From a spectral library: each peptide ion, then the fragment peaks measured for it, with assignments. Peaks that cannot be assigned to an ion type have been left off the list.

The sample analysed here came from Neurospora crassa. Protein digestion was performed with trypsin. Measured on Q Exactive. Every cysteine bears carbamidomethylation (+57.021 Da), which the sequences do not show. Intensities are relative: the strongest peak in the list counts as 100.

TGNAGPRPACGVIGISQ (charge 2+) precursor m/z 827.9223
130.050 20 y1-NH3+
143.118 9 int. IG-CO
147.077 40 y1+
171.113 8 int. IG
216.098 12 y2-H2O+
217.082 29 y2-NH3+
234.109 100 y2+
258.145 8 int. GIS
273.120 8 b3+
317.128 5 int. CGV
344.157 4 b4+
371.229 5 int. IGIS
386.204 5 y4-H2O+
404.215 4 y4+
511.731 4 b11-NH3++
517.300 4 y5+
520.241 12 b11++
561.264 4 b12-NH3++
569.776 11 b12++
654.332 8 b7+
822.423 4 b9+
1039.475 15 b11+
1110.550 24 a12+
1138.546 23 b12+
1223.635 23 a13+
1251.627 8 b13+
1280.659 4 a14+
1308.651 16 b14+
How sure: high

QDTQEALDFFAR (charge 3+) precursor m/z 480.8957
101.072 6 a1+
102.056 10 immonium E
120.081 100 immonium F
158.093 6 y1-NH3+
175.119 23 y1+
219.113 4 int. FA
229.129 4 y2-NH3+
230.113 8 int. TQ
235.108 10 int. DF-CO
244.092 6 b2+
246.157 9 y2+
263.103 6 int. DF
327.131 9 b3-H2O+
345.139 5 b3+
359.156 4 int. TQE
376.197 6 y3-NH3+
393.225 20 y3+
455.188 6 b4-H2O+
456.174 6 b4-NH3+
473.200 7 b4+
540.294 35 y4+
584.230 7 b5-H2O+
585.220 7 b5-NH3+
602.242 7 b5+
655.323 38 y5+
768.406 12 y6+
How sure: high